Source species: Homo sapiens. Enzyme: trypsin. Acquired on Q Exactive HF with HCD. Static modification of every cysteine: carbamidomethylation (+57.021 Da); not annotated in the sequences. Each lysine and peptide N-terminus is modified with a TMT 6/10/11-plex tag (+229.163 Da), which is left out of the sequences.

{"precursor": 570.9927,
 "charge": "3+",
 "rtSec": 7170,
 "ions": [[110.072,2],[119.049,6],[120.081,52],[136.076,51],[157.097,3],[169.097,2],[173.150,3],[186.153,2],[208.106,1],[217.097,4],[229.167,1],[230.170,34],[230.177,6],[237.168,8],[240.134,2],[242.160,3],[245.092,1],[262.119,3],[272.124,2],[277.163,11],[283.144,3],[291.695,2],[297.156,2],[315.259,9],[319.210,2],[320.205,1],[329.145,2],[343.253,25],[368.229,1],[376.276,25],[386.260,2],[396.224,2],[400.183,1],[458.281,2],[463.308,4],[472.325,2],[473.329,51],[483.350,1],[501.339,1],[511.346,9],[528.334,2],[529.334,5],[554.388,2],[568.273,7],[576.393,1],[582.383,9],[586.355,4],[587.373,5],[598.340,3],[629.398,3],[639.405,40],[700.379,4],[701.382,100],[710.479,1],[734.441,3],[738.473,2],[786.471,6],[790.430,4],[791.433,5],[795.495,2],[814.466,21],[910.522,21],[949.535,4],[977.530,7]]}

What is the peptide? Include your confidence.
LWGDIYFNPK
ID confidence: 99%

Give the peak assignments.
immonium F	120.081
immonium Y	136.076
tag ion	230.170
y2^2	237.168
int FN	262.119
a1	315.259
b1	343.253
y1	376.276
y2	473.329
a2	501.339
b2	529.334
b3	586.355
y3	587.373
b4	701.382
y4	734.441
a5	786.471
b5	814.466
a6	949.535
b6	977.530

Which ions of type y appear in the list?
y1, y2, y3 and y4.

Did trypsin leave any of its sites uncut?
Count: 0.

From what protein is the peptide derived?
116 kDa U5 small nuclear ribonucleoprotein component (EFTUD2, Q15029), residues 343 to 352.

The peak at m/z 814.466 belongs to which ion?
m/z 814.466 corresponds to b5, i.e. the first 5 residues (LWGDI), charge 1+.